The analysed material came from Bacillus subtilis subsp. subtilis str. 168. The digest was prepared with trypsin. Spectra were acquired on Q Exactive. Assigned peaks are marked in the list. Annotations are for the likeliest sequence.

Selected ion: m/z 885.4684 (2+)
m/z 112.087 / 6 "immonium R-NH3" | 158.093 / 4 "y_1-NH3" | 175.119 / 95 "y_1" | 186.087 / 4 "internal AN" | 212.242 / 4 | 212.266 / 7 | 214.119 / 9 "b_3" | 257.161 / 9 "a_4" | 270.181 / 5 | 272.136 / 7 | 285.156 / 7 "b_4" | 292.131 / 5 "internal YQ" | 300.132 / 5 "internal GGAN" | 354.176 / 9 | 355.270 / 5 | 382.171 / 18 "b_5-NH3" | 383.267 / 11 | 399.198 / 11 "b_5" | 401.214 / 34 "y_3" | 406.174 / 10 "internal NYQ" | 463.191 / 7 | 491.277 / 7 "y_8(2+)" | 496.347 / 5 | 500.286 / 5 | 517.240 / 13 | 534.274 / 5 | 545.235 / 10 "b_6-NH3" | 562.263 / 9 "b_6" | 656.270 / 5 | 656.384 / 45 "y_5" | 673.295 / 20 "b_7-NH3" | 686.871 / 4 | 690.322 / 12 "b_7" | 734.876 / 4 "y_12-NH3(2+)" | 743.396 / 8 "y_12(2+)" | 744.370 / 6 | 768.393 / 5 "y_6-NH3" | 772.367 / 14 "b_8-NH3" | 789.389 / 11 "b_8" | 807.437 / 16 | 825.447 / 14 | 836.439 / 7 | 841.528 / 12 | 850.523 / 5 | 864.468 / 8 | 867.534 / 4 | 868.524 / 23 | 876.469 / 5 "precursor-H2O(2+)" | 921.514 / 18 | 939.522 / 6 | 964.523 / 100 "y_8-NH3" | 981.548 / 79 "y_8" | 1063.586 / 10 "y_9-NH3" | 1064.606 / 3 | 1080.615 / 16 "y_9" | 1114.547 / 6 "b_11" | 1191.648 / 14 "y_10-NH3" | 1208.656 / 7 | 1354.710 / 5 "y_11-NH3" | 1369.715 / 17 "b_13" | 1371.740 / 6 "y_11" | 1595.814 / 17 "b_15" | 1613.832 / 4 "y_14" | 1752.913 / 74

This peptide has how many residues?
16 residues.

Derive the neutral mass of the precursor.
Result 1768.922 Da; calc: (m/z − 1.00728) × 2.

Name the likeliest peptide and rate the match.
VGGANYQVPVEVRPER
Assignment confidence: 99%

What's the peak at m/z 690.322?
At m/z 690.322: b_7, corresponding to the first 7 residues (VGGANYQ), charge 1+.

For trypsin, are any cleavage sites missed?
No site was missed.

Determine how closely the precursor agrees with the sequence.
Using the theoretical m/z of 885.4683, one obtains an error of +0.1 ppm.